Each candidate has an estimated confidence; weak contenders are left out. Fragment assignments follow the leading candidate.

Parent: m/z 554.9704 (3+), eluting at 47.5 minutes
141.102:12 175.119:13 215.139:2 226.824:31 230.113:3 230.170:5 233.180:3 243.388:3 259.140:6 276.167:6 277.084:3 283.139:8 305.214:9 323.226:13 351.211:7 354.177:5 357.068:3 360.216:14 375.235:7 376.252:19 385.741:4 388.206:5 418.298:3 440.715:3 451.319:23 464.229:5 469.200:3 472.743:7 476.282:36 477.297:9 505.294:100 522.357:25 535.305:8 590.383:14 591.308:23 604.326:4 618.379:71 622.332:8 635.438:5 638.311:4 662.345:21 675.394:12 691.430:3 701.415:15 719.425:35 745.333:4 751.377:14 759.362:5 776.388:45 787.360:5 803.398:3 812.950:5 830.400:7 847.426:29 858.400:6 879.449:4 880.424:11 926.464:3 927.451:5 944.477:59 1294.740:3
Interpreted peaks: 175.119 (y1 +R) | 276.167 (y2 +T) | 375.235 (y3 +V) | 476.282 (y4 +T) | 591.308 (y5 +D) | 662.345 (y6 +A) | 776.388 (y7 +N) | 847.426 (y8 +A) | 944.477 (y9 +P) | 472.743 (y9^2) | 376.252 (b1 +(tmtpro)-A) | 505.294 (b2 +E) | 618.379 (b3 +I) | 719.425 (b4 +T) | 259.140 (y2-NH3) | 759.362 (y7-NH3) | 830.400 (y8-NH3) | 926.464 (y9-H2O) | 927.451 (y9-NH3) | 464.229 (y9-NH3^2) | 701.415 (b4-H2O) | 477.297 (a2) | 590.383 (a3) | 691.430 (a4) | 215.139 (int. IT) | 283.139 (int. PAN) | 354.177 (int. PANA) | 469.200 (int. PANAD) | 305.214 (intact tag)
Top hit: (tmtpro)-AEITPANADTVTR (near certain)
PTMs: a TMTpro tag on the N-terminus
Theoretical neutral mass: 1661.8909 Da
Bond coverage: 12 of 12
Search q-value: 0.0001
Observed mass: 1661.889 Da
Probably co-isolated: (tmtpro)-TESEEM(ox)LAK(tmtpro), charge 3, m/z 554.63; its peaks: 451.319 (y1) | 522.357 (y2) | 535.305 (b2) | 622.332 (b3) | 635.438 (y3) | 751.377 (b4) | 880.424 (b5)

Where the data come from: Proteolysis was carried out with trypsin. Which instrument? Orbitrap Fusion Lumos.